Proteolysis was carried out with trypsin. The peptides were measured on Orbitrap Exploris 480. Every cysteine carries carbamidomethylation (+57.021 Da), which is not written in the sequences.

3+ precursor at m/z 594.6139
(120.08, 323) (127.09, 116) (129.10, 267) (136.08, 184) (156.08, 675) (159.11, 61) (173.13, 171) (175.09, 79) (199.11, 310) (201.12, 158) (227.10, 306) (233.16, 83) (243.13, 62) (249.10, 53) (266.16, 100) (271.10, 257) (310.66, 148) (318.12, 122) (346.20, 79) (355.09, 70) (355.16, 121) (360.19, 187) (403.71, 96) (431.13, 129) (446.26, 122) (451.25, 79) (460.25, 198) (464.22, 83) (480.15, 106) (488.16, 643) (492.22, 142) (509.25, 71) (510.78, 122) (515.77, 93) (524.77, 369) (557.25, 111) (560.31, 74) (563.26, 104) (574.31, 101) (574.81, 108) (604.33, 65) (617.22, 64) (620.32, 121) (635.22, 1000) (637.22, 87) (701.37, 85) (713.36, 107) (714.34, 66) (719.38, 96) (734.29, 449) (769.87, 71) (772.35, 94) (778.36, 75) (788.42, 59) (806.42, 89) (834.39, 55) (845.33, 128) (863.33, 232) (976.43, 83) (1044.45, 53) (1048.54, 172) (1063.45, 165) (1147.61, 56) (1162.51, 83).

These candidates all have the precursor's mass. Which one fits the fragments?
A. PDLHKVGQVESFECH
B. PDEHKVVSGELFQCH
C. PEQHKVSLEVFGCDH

PEQHKVSLEVFGCDH (C). Matched b and y ions stand at 1 for A, 1 for B and 25 for C.

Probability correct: 99%
Annotation:
156.08: y1
271.10: y2
431.13: y3
488.16: y4
635.22: y5
318.12: y5++
734.29: y6
863.33: y7
976.43: y8
1063.45: y9
1162.51: y10
714.34: y12++
227.10: b2
355.16: b3
492.22: b4
620.32: b5
310.66: b5++
719.38: b6
360.19: b6++
403.71: b7++
460.25: b8++
1048.54: b9
524.77: b9++
1147.61: b10
574.31: b10++
617.22: y5-H2O
845.33: y7-H2O
701.37: b6-H2O
451.25: b8-H2O++
515.77: b9-H2O++
199.11: a2
464.22: a4
173.13: SL-CO internal
201.12: SL internal
243.13: LE internal
266.16: HK internal
480.15: FGCD internal
120.08: F immonium
574.81: b10++ M+1